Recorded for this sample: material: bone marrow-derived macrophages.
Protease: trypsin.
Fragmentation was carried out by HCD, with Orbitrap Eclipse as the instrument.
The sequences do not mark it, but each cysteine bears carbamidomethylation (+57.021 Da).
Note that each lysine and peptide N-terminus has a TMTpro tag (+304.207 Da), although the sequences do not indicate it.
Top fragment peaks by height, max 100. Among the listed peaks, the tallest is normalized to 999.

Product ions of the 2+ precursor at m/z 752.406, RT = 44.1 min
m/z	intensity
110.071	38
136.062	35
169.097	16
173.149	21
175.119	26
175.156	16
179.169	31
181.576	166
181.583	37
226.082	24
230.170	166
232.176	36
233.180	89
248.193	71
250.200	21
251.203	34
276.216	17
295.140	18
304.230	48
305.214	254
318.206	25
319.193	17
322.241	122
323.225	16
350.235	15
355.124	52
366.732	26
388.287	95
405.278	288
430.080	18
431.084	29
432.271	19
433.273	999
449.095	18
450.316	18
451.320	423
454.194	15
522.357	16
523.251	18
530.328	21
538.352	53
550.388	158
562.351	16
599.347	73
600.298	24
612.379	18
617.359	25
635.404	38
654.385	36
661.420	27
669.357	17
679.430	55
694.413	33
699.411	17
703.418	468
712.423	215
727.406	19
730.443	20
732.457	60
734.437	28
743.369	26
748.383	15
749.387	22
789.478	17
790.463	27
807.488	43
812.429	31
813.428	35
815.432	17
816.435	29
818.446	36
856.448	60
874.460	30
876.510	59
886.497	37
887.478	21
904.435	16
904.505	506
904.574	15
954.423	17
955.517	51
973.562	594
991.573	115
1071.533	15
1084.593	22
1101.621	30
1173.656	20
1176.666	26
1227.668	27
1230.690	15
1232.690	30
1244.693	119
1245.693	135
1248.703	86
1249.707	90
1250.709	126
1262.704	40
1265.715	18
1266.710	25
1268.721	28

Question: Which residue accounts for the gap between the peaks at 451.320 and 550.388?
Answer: The spacing of 99.068 matches valine (V), whose residue mass is 99.068.

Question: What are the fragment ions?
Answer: 451.320 -> y1; 550.388 -> y2; 679.430 -> y3; 807.488 -> y4; 1071.533 -> y6; 433.273 -> b1; 530.328 -> b2; 954.423 -> b5; 661.420 -> y3-18; 789.478 -> y4-18; 790.463 -> y4-17; 876.510 -> y5-98; 973.562 -> y6-98; 599.347 -> b3-98; 727.406 -> b4-98; 856.448 -> b5-98; 955.517 -> b6-98; 405.278 -> a1; 703.418 -> precursor-98^2+; 305.214 -> cleaved tag

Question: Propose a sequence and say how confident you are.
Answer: QPS[Phospho]QEVK, firm

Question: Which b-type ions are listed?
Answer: b1, b2 and b5.

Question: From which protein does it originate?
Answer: Histone acetyltransferase p300 (Ep300, B2RWS6), residues 970 to 976.

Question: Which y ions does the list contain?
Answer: y1, y2, y3, y4 and y6.

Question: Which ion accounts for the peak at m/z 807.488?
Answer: m/z 807.488 represents y4, namely the last 4 residues (QEVK), charge 1+.